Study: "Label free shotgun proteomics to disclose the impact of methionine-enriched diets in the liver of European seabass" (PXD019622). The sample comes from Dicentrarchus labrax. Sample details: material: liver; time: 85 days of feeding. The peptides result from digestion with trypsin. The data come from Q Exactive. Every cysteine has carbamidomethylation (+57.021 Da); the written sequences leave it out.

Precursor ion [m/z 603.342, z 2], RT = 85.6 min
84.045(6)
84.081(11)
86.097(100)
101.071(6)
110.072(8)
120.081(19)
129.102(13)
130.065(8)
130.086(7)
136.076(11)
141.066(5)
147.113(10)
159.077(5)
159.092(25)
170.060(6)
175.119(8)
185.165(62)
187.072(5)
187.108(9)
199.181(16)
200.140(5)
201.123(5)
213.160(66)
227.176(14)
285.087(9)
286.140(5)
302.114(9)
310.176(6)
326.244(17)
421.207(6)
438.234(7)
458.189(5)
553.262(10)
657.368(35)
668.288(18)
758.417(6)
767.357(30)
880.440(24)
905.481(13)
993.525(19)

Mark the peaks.
84.05 imm(Q-NH3), 84.08 imm(K-NH3), 86.10 imm(L/I), 101.07 imm(Q), 129.10 y1-H2O, 130.09 y1-NH3, 136.08 imm(Y), 147.11 y1, 185.17 a2, 199.18 internal-LL-CO, 213.16 b2, 227.18 internal-LL, 310.18 y2, 326.24 b3, 421.21 y3-NH3, 438.23 y3, 458.19 internal-VDDQ, 553.26 y4, 668.29 y5, 767.36 y6, 880.44 y7, 993.53 y8

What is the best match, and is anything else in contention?
VLLLVDDQYK (99%)